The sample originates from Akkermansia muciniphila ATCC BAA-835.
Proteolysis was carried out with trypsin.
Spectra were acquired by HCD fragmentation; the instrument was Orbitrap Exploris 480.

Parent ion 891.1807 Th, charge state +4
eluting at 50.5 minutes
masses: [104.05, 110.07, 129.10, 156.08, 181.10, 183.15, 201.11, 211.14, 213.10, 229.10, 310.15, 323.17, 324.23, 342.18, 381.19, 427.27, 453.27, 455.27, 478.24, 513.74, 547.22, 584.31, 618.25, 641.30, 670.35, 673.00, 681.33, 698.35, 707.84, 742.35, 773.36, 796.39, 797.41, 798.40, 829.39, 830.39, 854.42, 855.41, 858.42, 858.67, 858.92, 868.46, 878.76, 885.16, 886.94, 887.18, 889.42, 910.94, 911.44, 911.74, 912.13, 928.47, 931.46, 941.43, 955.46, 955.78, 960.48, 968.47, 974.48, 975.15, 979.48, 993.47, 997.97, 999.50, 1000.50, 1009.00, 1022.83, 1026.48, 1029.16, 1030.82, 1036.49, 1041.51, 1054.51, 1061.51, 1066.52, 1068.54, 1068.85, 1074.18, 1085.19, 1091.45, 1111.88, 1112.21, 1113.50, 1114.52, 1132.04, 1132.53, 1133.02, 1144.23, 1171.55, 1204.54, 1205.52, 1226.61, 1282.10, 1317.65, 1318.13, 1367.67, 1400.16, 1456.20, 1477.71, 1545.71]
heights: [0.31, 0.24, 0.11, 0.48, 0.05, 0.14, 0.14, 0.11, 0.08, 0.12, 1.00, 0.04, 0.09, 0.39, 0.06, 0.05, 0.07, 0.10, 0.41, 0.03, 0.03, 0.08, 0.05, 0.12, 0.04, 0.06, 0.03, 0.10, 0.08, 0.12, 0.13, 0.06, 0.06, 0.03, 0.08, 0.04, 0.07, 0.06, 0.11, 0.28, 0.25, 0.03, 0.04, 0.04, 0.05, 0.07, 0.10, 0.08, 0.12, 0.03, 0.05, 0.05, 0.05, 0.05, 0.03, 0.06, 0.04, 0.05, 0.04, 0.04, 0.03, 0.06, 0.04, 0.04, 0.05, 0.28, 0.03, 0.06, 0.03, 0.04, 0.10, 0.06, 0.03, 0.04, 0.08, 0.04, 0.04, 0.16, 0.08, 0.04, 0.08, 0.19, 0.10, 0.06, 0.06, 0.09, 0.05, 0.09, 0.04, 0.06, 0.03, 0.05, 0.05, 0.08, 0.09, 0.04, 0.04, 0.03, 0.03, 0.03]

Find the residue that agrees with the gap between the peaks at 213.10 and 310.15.
A residue mass of 97.05, that of proline (P), matches the observed gap of 97.05.

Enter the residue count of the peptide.
Peptide length = 33 residues.

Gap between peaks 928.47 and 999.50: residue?
Gap: 71.03 | Match: alanine (A) | Residue mass: 71.04

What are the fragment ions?
156.08 = y1 +H; 213.10 = y2 +G; 310.15 = y3 +P; 381.19 = y4 +A; 478.24 = y5 +P; 641.30 = y6 +Y; 742.35 = y7 +T; 889.42 = y8 +F; 1026.48 = y9 +H; 513.74 = y9++; 1226.61 = y11 +LS; 670.35 = y12++ +L; 796.39 = y14++ +HD; 910.94 = y17++ +SAA; 960.48 = y18++ +V; 1009.00 = y19++ +P; 673.00 = y19+++; 1066.52 = y20++ +D; 1132.04 = y21++ +M; 1282.10 = y24++ +GDK; 878.76 = y25+++ +A; 955.46 = y27+++ +MV; 993.47 = y28+++ +N; 1036.49 = y29+++ +E; 1074.18 = y30+++ +L; 1111.88 = y31+++ +I; 1144.23 = y32+++ +P; 229.10 = b2 +MP; 342.18 = b3 +I; 455.27 = b4 +L; 584.31 = b5 +E; 698.35 = b6 +N; 829.39 = b7 +M; 928.47 = b8 +V; 999.50 = b9 +A; 1171.55 = b11 +GD; 1545.71 = b14 +KMD; 773.36 = b14++; 1054.51 = b20++; 974.48 = b27+++; 858.42 = y16-H2O++; 681.33 = b6-NH3; 911.44 = b8-NH3; 201.11 = a2; 427.27 = a4; 183.15 = internal-PI-CO; 211.14 = internal-PI; 323.17 = internal-PAPG; 324.23 = internal-PIL; 453.27 = internal-PILE; 104.05 = Imm-M; 110.07 = Imm-H; 1112.21 = y31+++ M+1; 1132.53 = y21++ M+1

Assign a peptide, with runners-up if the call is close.
MPILENMVAGDKMDPVSAAHDLLSHFTYPAPGH
Est. probability: 0.99

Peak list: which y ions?
y1, y2, y3, y4, y5, y6, y7, y8, y9, y11, y12, y14, y17, y18, y19, y20, y21, y24, y25, y27, y28, y29, y30, y31 and y32.

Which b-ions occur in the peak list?
b2, b3, b4, b5, b6, b7, b8, b9, b11, b14, b20 and b27.

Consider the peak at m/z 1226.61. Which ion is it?
Identity of m/z 1226.61: y11 - the last 11 residues (LSHFTYPAPGH), charge 1+.